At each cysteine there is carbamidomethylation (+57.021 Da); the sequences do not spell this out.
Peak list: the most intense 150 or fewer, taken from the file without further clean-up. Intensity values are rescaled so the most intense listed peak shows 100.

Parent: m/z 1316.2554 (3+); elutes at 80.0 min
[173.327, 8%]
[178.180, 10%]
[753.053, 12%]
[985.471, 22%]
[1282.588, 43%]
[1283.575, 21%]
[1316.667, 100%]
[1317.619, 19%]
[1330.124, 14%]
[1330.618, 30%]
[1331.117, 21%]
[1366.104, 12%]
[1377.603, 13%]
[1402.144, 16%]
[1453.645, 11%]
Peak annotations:
ion	m/z
y8	985.471
y11	1282.588
b26(2+)	1283.575
y25(2+)	1330.124
y25(2+) 13C	1330.618
y25(2+) 13C2	1331.117
Candidate peptides:
1) LEAEGEAMEDAAAPGDDRGGTQEPAPVPAEPFDNTTYK (tentative, 60%)
Precursor neutral mass: 3945.744 Da

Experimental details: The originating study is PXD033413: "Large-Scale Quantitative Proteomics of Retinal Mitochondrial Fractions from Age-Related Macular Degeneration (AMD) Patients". The biological material was derived from Homo sapiens. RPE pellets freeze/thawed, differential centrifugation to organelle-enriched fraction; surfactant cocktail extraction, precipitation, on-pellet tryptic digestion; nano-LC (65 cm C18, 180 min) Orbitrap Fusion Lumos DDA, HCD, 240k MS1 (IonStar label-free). Experimental condition: material: retinal pigment epithelium, organelle-enriched fraction; clinical group: early AMD (Minnesota Grading System stage 2). Proteins were cut into peptides with trypsin. The mass spectrometer was Orbitrap Fusion Lumos.